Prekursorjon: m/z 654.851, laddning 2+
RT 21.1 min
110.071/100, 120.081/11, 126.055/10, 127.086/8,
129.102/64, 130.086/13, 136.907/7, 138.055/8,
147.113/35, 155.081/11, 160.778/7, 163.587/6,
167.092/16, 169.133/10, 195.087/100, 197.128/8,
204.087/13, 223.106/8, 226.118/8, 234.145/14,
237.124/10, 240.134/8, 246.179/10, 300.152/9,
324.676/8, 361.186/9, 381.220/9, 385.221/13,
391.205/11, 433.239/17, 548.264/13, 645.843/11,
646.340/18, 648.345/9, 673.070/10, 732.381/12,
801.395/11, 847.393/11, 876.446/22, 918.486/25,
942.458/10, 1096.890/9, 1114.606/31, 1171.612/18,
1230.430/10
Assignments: {"y(1)": 147.11, "y(4)": 433.24, "y(5)": 548.26, "y(7)": 732.38, "y(9)": 918.49, "y(11)": 1114.61, "y(12)": 1171.61, "b(2)": 195.09, "b(4)": 391.21, "b(7)": 648.35, "b(7)^2+": 324.68, "b(8)^2+": 381.22, "b(9)": 876.45, "y(1)-H2O": 129.10, "y(1)-NH3": 130.09, "a(2)": 167.09, "parent-H2O^2+": 645.84, "parent-NH3^2+": 646.34, "int. GP-CO": 127.09, "int. GP": 155.08, "int. PV-CO": 169.13, "int. PV": 197.13, "int. AID": 300.15, "imm. H": 110.07}
Top hit: HGPVSVAIDASQK 99%
Modified residues: none
Theoretical neutral mass: 1307.6834 Da
Intensity explained: 74%
Protein match: Cysteine protease XCP1 (LOC103506722, A0A3Q0IMI5)
Organism: Diaphorina citri
Precursor neutral mass: 1307.687 Da
Order not fixed by the main ion series: P3-V4, S5-V6, A10-Q12

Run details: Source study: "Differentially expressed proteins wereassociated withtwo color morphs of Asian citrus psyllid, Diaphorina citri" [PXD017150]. Taxon: Diaphorina citri. The peptides result from digestion with trypsin. These spectra were measured on Q Exactive.